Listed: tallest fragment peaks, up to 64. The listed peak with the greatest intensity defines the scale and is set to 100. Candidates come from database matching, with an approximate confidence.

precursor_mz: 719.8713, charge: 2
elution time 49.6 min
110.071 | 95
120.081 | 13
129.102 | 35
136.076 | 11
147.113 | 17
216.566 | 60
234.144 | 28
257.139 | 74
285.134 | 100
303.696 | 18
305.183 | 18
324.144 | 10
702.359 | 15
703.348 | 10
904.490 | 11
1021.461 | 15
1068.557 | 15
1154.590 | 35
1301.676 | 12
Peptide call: HFSYGTLSQIASK, very high
PTMs: none; Chemical formula: C65H99N17O20; Share of listed intensity explained: 77%; Precursor neutral mass: 1437.728 Da; Stretches of unproven order: S3-Q9
Explained peaks:
110.071 | 95 <immonium H>
120.081 | 13 <immonium F>
129.102 | 35 <y1-18>
136.076 | 11 <immonium Y>
147.113 | 17 <y1>
216.566 | 60 <?>
234.144 | 28 <y2>
257.139 | 74 <a2>
285.134 | 100 <b2>
303.696 | 18 <?>
305.183 | 18 <y3>
324.144 | 10 <?>
702.359 | 15 <?>
703.348 | 10 <?>
904.490 | 11 <?>
1021.461 | 15 <b9>
1068.557 | 15 <?>
1154.590 | 35 <y11>
1301.676 | 12 <y12>

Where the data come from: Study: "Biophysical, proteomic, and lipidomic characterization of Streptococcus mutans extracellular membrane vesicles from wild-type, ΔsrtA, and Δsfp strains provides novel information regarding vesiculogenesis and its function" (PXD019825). Organism(s): Streptococcus mutans serotype C. Experimental condition: material: cytoplasmic membrane; medium: Terleckyj defined medium; genotype: srtA deletion. Proteins were cut into peptides with trypsin. Tandem mass spectra were obtained on Q Exactive HF.